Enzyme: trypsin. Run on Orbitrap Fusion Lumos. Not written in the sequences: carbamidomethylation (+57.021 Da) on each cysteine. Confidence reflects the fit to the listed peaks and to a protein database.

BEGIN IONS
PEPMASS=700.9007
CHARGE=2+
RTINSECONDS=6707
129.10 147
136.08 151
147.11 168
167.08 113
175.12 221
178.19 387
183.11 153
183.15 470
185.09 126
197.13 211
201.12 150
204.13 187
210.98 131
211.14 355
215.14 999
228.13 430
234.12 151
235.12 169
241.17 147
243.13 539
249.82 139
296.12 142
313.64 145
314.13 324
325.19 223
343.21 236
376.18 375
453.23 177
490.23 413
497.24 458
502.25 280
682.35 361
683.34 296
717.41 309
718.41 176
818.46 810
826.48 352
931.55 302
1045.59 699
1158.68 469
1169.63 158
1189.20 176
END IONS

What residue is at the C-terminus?
It is lysine (K).

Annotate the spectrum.
- y1-H2O, 129.10
- y1, 147.11
- a2, 215.14
- b2, 243.13
- y6, 717.41
- y7, 818.46
- y8, 931.55
- y9, 1045.59
- y10, 1158.68

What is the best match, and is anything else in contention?
EILNLTSELLQK (prob. 0.98)

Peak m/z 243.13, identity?
The signal at m/z 243.13 is annotated b2: the first 2 residues (EI), charge 1+.

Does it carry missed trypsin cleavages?
No missed cleavages.

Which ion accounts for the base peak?
Ion: a2. m/z: 215.14. Corresponds to the first 2 residues (EI), charge 1+, minus CO.

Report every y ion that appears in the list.
y1, y6, y7, y8, y9 and y10.